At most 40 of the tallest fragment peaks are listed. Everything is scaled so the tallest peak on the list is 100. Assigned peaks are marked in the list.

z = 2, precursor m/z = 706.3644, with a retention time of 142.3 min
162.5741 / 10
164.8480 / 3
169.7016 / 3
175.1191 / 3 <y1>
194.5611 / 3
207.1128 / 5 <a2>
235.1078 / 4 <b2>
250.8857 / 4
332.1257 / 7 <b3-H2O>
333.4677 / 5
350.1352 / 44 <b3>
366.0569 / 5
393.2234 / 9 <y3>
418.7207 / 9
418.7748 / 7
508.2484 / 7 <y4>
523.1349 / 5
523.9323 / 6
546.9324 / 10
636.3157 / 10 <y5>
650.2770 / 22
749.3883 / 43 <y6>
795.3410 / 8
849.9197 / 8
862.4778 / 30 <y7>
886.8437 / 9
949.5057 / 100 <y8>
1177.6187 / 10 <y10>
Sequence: FSDLSLLQDAFR 99%
Modifications: none | Molecular formula: C64H98N16O20 | Precursor mass error: -0.1 ppm | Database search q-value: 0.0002 | Neutral mass: 1410.714 Da | Order not fixed by the main ion series: F1-S2, A10-F11

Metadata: Species sampled: Carassius carassius. Recorded for this sample: material: brain; extract: phosphopeptides (TiO2 enrichment). The protein sample was treated with trypsin for digestion. Instrument of acquisition: Q Exactive.